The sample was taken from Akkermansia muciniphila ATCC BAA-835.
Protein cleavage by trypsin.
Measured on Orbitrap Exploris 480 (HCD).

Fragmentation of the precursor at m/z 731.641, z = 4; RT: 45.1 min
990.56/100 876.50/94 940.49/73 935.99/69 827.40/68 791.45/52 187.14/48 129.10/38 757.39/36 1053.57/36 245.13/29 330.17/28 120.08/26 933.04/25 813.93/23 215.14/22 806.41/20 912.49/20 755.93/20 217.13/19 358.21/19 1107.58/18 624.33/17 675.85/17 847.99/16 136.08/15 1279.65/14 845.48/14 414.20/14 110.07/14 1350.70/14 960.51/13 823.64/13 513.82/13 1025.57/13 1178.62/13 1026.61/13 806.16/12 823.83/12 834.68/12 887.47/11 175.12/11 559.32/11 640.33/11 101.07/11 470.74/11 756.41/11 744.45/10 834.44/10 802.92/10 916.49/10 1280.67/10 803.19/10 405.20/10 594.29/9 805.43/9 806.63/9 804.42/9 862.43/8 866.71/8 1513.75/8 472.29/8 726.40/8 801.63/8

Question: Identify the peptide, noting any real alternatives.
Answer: DGARPTGTAILPFLYATAFDTGKSPVTR 0.99

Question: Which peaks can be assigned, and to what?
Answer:
- 940.49: b10
- 935.99: y17++
- 827.40: b9
- 757.39: y14++
- 1053.57: b11
- 245.13: PF internal
- 120.08: immonium F
- 813.93: y15++
- 912.49: a10
- 217.13: PF-CO internal
- 358.21: y3-NH3
- 1107.58: y10
- 624.33: y17+++
- 675.85: y13++
- 136.08: immonium Y
- 1279.65: y12
- 845.48: y8
- 414.20: b9++
- 1350.70: y13
- 960.51: y9
- 1025.57: a11
- 1178.62: y11
- 887.47: y16++
- 175.12: y1
- 559.32: y5
- 640.33: y12++
- 470.74: b10++
- 744.45: y7
- 1280.67: b13-NH3
- 405.20: b9-H2O++
- 805.43: y15-NH3++
- 1513.75: y14
- 472.29: y4